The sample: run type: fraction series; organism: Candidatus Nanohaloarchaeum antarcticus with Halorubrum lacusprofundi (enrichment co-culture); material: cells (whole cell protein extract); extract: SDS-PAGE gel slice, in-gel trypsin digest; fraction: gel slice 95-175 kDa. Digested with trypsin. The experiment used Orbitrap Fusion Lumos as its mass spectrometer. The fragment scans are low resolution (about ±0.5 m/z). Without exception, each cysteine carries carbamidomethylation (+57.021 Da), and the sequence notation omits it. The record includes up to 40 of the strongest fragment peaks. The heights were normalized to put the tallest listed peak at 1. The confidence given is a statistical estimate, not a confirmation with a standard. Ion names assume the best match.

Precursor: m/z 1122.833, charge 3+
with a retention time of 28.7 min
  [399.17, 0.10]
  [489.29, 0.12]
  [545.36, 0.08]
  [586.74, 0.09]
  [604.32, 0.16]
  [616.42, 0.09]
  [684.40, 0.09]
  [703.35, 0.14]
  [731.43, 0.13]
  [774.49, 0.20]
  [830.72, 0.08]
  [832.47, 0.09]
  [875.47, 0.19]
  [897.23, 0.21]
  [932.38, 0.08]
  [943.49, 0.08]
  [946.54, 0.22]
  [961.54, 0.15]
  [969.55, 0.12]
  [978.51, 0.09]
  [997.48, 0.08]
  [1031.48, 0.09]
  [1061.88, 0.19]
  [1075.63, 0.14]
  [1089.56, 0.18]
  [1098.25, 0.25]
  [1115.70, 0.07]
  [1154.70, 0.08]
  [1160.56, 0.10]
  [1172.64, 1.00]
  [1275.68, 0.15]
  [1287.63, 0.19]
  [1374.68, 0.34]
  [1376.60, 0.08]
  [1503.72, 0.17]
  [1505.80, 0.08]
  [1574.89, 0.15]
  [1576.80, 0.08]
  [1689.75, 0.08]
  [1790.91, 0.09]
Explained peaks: 399.17 b4-18, 489.29 y5, 545.36 b5, 604.32 y6, 616.42 b6, 703.35 y7 or a7, 731.43 b7, 774.49 y8, 832.47 b8, 875.47 y9, 897.23 b17(2+), 932.38 b18(2+), 943.49 b9-18, 946.54 y10, 961.54 b9, 1031.48 b20-18(2+), 1075.63 y11, 1089.56 b10, 1098.25 b21(2+), 1154.70 y12-18, 1160.56 b11, 1172.64 y12, 1275.68 b12, 1287.63 y13, 1374.68 y14, 1376.60 b13, 1503.72 y15, 1505.80 b14, 1574.89 y16, 1576.80 b15, 1689.75 y17, 1790.91 y18
Best hit: ADTEKADTEKADTEATDAESDPEATAVDAVDGK
Probability correct: 99%
Not ruled out: n/a
Intensity explained: 87% | Cleavages seen: 23 of 32 | Observed mass: 3365.477 Da